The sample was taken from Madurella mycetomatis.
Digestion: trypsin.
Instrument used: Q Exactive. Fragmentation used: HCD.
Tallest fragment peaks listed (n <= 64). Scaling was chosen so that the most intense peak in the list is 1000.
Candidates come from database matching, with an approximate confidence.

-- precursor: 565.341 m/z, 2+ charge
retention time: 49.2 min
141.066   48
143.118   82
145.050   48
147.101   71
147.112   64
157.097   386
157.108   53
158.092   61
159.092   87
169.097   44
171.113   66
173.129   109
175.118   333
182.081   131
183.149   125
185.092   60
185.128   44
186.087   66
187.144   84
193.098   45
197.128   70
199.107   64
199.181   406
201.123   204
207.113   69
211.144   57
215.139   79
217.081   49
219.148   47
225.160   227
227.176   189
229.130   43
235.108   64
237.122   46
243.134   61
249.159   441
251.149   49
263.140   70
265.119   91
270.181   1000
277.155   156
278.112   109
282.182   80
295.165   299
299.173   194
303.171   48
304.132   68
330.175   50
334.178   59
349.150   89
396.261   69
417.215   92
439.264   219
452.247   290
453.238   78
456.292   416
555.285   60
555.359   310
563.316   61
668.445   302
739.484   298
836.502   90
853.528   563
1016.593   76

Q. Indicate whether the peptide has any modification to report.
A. No, none.

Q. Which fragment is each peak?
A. 175.118 [y1], 456.292 [y4], 555.359 [y5], 668.445 [y6], 739.484 [y7], 853.528 [y8], 1016.593 [y9], 277.155 [b2], 157.108 [y1-H2O], 158.092 [y1-NH3], 229.130 [y2-NH3], 439.264 [y4-NH3], 836.502 [y8-NH3], 249.159 [a2], 282.182 [int PIA], 299.173 [int NAL], 349.150 [int YNA]

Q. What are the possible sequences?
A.
1. LYNALVPIAR (0.99)